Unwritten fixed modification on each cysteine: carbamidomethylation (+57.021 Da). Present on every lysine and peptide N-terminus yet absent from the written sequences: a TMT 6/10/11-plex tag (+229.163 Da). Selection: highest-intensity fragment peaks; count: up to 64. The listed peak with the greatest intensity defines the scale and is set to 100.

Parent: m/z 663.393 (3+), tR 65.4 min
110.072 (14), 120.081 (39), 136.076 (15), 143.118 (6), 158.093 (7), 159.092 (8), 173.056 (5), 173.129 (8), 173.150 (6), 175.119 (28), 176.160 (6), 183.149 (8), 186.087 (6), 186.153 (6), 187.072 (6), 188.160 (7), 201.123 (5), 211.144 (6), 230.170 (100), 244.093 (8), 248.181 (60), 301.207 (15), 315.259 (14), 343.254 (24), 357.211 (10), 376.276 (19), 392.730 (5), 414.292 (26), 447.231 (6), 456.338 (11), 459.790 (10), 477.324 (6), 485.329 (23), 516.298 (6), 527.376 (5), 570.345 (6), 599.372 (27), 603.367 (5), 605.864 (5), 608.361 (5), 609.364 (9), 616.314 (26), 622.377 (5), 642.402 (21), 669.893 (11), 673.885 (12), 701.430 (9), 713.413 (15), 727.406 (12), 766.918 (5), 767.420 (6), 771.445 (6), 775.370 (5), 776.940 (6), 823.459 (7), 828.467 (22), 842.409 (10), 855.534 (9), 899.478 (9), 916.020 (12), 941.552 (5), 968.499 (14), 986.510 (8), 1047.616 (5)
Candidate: LIADEGIETVWKR (99%)
PTMs: only the fixed ones
Calculated monoisotopic mass: 1987.1508 Da
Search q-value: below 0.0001
Annotation:
mz,ion
175.119,y1
459.790,y5^2
1047.616,y6
609.364,y8^2
673.885,y9^2
766.918,y11^2
823.459,y12^2
343.254,b1
456.338,b2
527.376,b3
642.402,b4
771.445,b5
828.467,b6
941.552,b7
158.093,y1-NH3
701.430,y3-NH3
315.259,a1
159.092,Imm-W
230.170,cleaved tag
767.420,y11^2+i

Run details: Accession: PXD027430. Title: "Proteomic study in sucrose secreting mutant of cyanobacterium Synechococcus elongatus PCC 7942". Sampled organism(s): Synechococcus elongatus PCC 7942 = FACHB-805. Experimental condition: strain: PCC 7942. Proteins were digested with trypsin. The data come from Q Exactive HF.